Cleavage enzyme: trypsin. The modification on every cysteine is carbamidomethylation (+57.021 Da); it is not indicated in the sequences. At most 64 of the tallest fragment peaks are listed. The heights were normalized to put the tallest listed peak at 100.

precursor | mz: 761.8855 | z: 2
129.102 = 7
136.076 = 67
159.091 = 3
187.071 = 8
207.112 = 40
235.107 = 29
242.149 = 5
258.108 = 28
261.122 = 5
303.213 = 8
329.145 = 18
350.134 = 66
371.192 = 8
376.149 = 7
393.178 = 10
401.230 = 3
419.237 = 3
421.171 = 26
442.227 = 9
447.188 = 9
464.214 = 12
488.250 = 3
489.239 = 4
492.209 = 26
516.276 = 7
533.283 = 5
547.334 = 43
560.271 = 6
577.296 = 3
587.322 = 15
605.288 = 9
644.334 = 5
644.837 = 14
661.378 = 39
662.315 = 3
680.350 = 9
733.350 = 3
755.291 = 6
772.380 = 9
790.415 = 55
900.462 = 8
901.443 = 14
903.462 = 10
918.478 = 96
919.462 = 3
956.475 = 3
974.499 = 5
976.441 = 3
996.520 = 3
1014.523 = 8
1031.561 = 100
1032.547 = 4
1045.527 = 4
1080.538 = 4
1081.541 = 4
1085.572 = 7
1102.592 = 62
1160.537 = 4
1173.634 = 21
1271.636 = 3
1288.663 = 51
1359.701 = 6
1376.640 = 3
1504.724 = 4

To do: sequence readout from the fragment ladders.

From precursor m/z 761.8855 and charge 2+, the neutral mass comes to 1521.756 Da.

y series, read from the C-terminus, starting from water plus a proton (19.018):
y2 303.213: +284.195 = possibly K + R (order not shown)
y4 547.334: +244.121 = possibly F + P, or L/I + M (order not shown)
y5 661.378: +114.044 = N
y6 790.415: +129.037 = E
y7 918.478: +128.063 = Q
y8 1031.561: +113.083 = L/I
y9 1102.592: +71.031 = A
y10 1173.634: +71.042 = A
y11 1288.663: +115.029 = D
y12 1359.701: +71.038 = A
From the final y ion to the whole peptide (MH+): 163.06 = Y

b ladder, read from the N-terminal end, beginning with a proton (1.007):
b2 235.107: +234.100 = possibly A + Y, or F + S, or H + P (order not shown)
b3 350.134: +115.027 = D
b4 421.171: +71.037 = A
b5 492.209: +71.038 = A
b6 605.288: +113.079 = L/I
b7 733.350: +128.062 = Q
b9 976.441: +243.091 = possibly D + Q, or E + N, or G + W (order not shown)

These steps get as far as YADAALQEN[244.121 Da][284.195 Da], leaving the gaps open. Mass does not tell L from I, so L stands for either.

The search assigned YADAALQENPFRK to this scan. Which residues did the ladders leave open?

244.121: PF, 244.121 by calculation
284.195: RK, 284.196 by calculation
The peptide's calculated mass is 1521.758 Da.

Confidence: near certain, 99%
Assignments: y1-H2O 129.102; Y immonium 136.076; int AD 187.071; a2 207.112; b2 235.107; int LQ 242.149; int QE 258.108; y2 303.213; int ADAA 329.145; b3 350.134; int LQE 371.192; a4 393.178; int PFR 401.230; b4 421.171; int ALQE 442.227; a5 464.214; b5 492.209; y4 547.334; a6 577.296; y10(2+) 587.322; b6 605.288; y11(2+) 644.837; y5 661.378; y12(2+) 680.350; b7 733.350; y6 790.415; y7-H2O 900.462; y7-NH3 901.443; y7 918.478; b9 976.441; y8-NH3 1014.523; y8 1031.561; y9-NH3 1085.572; y9 1102.592; y10 1173.634; y11-NH3 1271.636; y11 1288.663; y12 1359.701